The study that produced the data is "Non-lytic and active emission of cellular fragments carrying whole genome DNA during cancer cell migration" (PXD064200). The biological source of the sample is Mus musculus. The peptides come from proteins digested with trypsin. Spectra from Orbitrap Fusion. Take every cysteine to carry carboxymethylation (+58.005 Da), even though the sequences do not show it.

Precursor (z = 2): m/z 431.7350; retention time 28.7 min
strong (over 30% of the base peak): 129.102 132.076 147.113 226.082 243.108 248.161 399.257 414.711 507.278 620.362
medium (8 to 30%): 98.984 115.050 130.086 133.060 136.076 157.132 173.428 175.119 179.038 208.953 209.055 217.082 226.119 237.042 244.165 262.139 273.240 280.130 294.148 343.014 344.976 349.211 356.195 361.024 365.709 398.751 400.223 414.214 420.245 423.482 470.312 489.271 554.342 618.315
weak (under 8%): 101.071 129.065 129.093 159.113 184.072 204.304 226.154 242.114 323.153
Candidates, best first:
  NQLSATTK (confidence 0.99)
PTMs: none; Cleavages seen: 6 of 7; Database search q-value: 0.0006; From protein: Centrosomal protein of 55 kDa (Cep55, Q8BT07); Protein positions: 130-137; Protein's organism: Mus musculus
Annotation: 101.071 is imm Q, 129.102 is y1-H2O, 130.086 is y1-NH3, 147.113 is y1, 226.082 is b2-NH3, 243.108 is b2, 248.161 is y2, 349.211 is y3, 356.195 is b3, 365.709 is y7-H2O²⁺, 400.223 is int(QLSA), 420.245 is y4, 489.271 is y5-H2O, 507.278 is y5, 620.362 is y6